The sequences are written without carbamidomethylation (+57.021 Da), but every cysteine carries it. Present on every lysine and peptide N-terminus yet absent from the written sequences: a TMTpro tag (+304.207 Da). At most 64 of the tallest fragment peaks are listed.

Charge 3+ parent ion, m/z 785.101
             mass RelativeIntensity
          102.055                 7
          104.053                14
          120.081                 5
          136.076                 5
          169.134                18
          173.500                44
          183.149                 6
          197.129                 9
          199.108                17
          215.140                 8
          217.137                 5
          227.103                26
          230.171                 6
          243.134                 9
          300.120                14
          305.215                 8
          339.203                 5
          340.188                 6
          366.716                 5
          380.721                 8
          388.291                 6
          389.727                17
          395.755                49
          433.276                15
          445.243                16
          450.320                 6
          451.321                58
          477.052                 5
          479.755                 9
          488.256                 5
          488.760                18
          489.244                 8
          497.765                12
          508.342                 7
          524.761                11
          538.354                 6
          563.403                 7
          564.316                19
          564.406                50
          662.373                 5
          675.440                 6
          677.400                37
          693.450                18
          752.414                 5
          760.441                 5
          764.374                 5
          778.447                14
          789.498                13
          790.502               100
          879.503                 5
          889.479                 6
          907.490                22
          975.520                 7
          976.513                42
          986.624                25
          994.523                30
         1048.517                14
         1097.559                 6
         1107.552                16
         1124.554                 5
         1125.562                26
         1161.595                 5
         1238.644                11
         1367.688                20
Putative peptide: QMLTESMLEPVPELK
Estimated confidence: good, 90%
Modified residues: only the fixed ones
Calculated mass: 2352.2930 Da
Matched intensity: 70%
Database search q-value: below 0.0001
Measured neutral mass: 2352.281 Da
Order not shown by the fragments: P10-V11
Labelled peaks:
  102.055 E immonium
  104.053 M immonium
  169.134 internal PV-28
  197.129 internal PV
  199.108 internal EP-28
  215.140 internal LT
  227.103 internal EP
  243.134 internal LE
  305.215 intact tag
  340.188 internal LEP
  395.755 y_4^2
  433.276 b_1
  451.321 y_1
  564.316 b_2
  564.406 y_2
  675.440 y_3-18
  677.400 b_3
  693.450 y_3
  760.441 b_4-18
  778.447 b_4
  790.502 y_4
  889.479 b_5-18
  907.490 b_5
  976.513 b_6-18
  986.624 y_6
  994.523 b_6
  1107.552 b_7-18
  1125.562 b_7
  1238.644 b_8
  1367.688 b_9

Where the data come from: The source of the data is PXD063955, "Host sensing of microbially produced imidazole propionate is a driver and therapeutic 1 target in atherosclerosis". The material is from Mus musculus. Digestion: trypsin. Spectra were acquired by HCD fragmentation; the instrument was Orbitrap Fusion.